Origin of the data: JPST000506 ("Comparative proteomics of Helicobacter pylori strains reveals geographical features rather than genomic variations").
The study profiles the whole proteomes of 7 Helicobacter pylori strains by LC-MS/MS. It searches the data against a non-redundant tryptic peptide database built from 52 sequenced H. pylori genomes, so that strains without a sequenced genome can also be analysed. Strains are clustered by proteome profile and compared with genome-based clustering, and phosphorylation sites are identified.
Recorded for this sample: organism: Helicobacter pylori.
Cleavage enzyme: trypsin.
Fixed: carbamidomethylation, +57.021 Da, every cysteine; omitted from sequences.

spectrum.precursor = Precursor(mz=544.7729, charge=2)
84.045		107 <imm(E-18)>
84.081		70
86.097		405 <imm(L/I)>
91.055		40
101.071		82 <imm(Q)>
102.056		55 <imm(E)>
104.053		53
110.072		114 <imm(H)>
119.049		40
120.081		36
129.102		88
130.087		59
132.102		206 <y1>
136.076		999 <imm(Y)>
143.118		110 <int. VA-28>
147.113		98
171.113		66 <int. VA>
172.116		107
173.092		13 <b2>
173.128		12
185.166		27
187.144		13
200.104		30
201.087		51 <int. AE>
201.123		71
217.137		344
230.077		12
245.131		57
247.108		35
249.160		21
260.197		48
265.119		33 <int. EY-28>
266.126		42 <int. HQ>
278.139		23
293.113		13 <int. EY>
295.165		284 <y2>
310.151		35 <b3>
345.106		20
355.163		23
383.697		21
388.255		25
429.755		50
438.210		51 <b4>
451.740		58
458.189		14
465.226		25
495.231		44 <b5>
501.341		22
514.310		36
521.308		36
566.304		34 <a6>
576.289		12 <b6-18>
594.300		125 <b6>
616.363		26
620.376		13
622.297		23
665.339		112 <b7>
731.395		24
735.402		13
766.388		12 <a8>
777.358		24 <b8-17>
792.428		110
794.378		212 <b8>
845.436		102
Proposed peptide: ATHQGVAEYL 99%
Modified residues: none
Chemical formula: C48H73N13O16
Precursor error: +1.3 ppm
Share of listed intensity explained: 63%
Bond coverage: 8 of 9
Cleavage: one end was not made by the enzyme